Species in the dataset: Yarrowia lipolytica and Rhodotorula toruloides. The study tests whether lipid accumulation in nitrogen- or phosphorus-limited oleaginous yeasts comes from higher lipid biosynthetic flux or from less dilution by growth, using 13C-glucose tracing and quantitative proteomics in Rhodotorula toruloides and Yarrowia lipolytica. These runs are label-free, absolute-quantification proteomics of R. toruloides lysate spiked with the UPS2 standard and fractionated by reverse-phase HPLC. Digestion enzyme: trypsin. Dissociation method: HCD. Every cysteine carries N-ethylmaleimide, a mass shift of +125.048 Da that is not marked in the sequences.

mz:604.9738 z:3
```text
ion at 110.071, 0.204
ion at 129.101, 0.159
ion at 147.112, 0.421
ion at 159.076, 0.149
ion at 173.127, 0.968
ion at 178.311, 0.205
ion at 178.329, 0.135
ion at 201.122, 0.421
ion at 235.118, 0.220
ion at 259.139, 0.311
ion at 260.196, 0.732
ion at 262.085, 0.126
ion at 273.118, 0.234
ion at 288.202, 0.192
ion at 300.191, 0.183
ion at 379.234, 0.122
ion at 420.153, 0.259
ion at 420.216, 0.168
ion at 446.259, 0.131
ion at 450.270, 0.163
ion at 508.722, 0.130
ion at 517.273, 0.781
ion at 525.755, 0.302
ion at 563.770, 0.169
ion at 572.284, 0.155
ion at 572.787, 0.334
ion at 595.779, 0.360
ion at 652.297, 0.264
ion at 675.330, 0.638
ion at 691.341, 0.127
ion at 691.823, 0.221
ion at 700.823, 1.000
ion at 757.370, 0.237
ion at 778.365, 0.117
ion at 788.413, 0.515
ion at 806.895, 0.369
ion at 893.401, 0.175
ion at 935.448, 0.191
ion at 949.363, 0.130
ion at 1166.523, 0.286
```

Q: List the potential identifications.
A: SLVLPHSSVDSSSPASSR 0.99

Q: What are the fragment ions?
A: y14++ = 700.823, a2 = 173.127, y5 = 517.273, b2 = 201.122, y16++ = 806.895, y5++ = 259.139, y12 = 1166.523, y13++ = 652.297, y15++ = 757.370, y14-H2O++ = 691.823, internal-PH = 235.118, imm H = 110.071, b3 = 300.191, y9 = 893.401, y4 = 420.216, y7 = 691.341, y8 = 778.365
Probable co-eluting peptide: TGNM(+15.99)LNDADIK, charge 2, m/z 604.28; its peaks: y1 = 147.112, b2 = 159.076, y2 = 260.196, b3 = 273.118, b4 = 420.153, y4 = 446.259, y6 = 675.330, y7 = 788.413, y8 = 935.448